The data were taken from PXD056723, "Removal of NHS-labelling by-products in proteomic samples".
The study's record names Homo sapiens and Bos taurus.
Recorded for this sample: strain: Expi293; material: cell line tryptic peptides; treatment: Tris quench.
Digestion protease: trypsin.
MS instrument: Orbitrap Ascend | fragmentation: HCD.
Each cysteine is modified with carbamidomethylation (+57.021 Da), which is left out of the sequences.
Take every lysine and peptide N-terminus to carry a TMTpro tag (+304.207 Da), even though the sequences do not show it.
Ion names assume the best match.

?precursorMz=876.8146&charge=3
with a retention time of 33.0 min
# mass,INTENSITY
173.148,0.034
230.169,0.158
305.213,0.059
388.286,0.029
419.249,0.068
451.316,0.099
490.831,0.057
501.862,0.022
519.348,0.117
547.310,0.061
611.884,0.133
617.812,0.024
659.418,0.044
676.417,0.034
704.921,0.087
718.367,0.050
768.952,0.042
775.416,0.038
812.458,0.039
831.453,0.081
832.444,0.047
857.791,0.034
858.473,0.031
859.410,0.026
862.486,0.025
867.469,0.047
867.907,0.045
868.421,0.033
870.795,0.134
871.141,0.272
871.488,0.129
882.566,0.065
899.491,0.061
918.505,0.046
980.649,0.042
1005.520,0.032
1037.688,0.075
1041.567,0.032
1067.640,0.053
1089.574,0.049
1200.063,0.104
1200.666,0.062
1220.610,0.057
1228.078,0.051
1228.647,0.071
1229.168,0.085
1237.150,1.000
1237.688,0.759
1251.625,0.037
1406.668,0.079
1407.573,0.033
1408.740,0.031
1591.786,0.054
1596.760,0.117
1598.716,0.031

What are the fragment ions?
305.213 [whole tag], 419.249 [b1], 451.316 [y1], 490.831 [y3(2+)], 519.348 [y4(2+)], 547.310 [b2], 611.884 [y6(2+)], 676.417 [y7(2+)], 704.921 [y8(2+)], 718.367 [b5], 768.952 [y10(2+)], 812.458 [y11(2+)], 831.453 [b6], 870.795 [p-H2O(3+)], 871.141 [p-NH3(3+)], 899.491 [y13(2+)], 918.505 [b7], 980.649 [y3], 1005.520 [b8], 1037.688 [y4], 1041.567 [y17(2+)], 1089.574 [b18(2+)], 1220.610 [b11], 1406.668 [b13], 1591.786 [b15]

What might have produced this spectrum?
- NQGGGLSSSGAGEGQGPKK [very high, 99%]